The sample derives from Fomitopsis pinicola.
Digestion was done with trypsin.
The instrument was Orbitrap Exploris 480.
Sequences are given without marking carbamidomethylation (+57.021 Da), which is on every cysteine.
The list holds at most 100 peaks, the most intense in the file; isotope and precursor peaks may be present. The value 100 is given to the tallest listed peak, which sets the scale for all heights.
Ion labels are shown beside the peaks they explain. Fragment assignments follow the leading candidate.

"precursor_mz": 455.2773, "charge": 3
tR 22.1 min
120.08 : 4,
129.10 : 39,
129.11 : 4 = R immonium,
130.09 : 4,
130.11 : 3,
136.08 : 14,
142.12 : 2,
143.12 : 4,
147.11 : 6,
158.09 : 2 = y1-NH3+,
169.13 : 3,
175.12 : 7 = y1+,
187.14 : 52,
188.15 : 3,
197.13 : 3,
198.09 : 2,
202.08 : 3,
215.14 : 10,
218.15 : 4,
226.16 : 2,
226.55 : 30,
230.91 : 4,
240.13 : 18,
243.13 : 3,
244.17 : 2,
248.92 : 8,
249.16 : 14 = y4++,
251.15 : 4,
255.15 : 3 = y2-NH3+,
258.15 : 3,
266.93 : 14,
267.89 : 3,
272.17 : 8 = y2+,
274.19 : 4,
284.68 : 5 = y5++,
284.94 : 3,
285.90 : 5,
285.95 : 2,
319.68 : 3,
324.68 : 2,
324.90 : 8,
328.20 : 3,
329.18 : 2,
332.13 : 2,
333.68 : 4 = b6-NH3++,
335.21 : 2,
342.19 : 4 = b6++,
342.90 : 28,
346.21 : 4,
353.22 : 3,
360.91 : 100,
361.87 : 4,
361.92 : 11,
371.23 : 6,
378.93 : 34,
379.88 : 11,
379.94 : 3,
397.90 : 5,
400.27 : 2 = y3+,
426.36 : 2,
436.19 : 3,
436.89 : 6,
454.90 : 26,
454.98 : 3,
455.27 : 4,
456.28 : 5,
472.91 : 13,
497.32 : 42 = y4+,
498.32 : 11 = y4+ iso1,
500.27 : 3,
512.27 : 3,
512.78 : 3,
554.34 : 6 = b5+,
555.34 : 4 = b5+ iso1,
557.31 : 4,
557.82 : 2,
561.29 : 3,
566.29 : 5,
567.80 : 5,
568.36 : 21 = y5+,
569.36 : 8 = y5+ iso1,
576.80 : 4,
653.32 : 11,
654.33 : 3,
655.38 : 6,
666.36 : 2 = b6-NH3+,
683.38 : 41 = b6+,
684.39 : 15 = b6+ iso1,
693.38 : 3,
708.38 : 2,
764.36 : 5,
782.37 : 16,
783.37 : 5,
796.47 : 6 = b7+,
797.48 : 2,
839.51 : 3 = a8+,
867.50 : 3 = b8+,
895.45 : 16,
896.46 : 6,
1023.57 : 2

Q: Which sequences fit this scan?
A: {"IRGINEIAPKPR": 0.99}
Further peaks fit a co-eluting peptide: TLEKIESGYQAK, charge 3, m/z 456.25; its peaks: y1+ = 147.11 | b2+ = 215.14 | y2+ = 218.15 | y3+ = 346.21 | y5+ = 566.29 | y6+ = 653.32 | y7+ = 782.37